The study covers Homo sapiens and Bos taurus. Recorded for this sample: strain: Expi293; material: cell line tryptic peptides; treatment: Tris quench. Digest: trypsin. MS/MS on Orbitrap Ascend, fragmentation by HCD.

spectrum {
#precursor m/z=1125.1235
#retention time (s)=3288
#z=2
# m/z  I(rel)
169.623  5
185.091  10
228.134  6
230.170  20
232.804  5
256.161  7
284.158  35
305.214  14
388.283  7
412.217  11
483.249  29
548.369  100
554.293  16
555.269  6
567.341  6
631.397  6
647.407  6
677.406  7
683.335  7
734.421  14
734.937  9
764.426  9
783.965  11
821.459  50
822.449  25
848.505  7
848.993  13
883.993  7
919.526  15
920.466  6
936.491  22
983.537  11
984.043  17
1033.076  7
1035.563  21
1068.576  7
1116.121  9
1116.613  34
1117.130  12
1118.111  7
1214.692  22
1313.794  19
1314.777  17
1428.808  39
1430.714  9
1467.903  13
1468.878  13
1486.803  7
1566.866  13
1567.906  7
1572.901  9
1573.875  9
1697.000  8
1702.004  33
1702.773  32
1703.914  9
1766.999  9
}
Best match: [Acetyl]-AAVQAAEVK[TMTpro]VDGSEPK[TMTpro]
Estimated probability: 99%
Alternative assignments: n/a
Modifications: acetylation on the N-terminus, a TMTpro tag on K9 and a TMTpro tag on K16 | Monoisotopic mass: 2248.2560 Da | Error: -10.5 ppm | Share of listed intensity explained: 63% | Bonds covered: 11 of 15 | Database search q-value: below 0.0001 | Protein match: Lysine--tRNA ligase (KARS1, Q15046) | Residues: 2-17 | Precursor neutral mass: 2248.232 Da
Peaks accounted for:
185.091,b2
228.134,internal VQ
256.161,a3
284.158,b3
305.214,intact tag
412.217,b4
483.249,b5
548.369,y2
554.293,b6
677.406,y3
683.335,b7
734.421,b12-H2O 2+
783.965,y9 2+
821.459,y5
848.505,y10 2+
883.993,y11 2+
919.526,y12 2+
936.491,y6
983.537,y13 2+
984.043,y13 2+ isotope
1033.076,y14 2+
1035.563,y7
1116.121,parent-H2O 2+
1116.613,parent-NH3 2+
1214.692,b9
1313.794,b10
1428.808,b11
1766.999,y11